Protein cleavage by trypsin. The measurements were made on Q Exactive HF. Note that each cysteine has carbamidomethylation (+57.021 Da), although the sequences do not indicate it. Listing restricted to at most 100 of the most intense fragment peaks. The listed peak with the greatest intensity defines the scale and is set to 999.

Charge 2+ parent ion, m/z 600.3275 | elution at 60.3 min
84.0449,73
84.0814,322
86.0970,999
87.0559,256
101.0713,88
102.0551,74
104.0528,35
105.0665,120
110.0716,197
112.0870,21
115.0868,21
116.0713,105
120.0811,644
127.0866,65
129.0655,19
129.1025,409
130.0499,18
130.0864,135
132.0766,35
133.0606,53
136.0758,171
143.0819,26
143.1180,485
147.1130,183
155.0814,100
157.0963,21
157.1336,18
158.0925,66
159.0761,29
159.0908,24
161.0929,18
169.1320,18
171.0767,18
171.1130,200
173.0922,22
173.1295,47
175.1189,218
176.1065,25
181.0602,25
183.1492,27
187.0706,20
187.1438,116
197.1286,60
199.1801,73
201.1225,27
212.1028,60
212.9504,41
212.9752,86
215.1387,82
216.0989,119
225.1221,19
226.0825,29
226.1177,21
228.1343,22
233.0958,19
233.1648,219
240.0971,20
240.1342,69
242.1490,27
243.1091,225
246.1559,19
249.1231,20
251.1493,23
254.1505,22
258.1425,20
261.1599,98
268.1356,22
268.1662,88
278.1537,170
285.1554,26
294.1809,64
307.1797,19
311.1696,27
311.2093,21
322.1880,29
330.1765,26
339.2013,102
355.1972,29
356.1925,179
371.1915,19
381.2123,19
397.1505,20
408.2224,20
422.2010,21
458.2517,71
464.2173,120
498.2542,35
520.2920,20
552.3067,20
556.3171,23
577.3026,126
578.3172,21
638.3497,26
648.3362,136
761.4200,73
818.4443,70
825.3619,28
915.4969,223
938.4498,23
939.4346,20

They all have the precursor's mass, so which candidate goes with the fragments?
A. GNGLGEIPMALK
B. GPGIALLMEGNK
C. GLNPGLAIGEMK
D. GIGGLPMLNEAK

C = GLNPGLAIGEMK. Matches among the b and y ions: 1 for A, 4 for B, 12 for C and 6 for D.

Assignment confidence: confident, 99%
Assignments: 84.0449 (imm. E-H2O), 84.0814 (imm. K-NH3), 86.0970 (imm. L/I), 87.0559 (imm. N), 102.0551 (imm. E), 104.0528 (imm. M), 129.1025 (y1-H2O), 130.0864 (y1-NH3), 143.1180 (a2), 147.1130 (y1), 171.1130 (b2), 242.1490 (GLA internal), 268.1662 (PGL internal), 278.1537 (y2), 285.1554 (b3), 339.2013 (PGLA internal), 371.1915 (AIGE internal), 381.2123 (y7^2+), 422.2010 (b5-NH3), 458.2517 (y9^2+), 464.2173 (y4), 577.3026 (y5), 648.3362 (y6), 761.4200 (y7), 818.4443 (y8), 915.4969 (y9)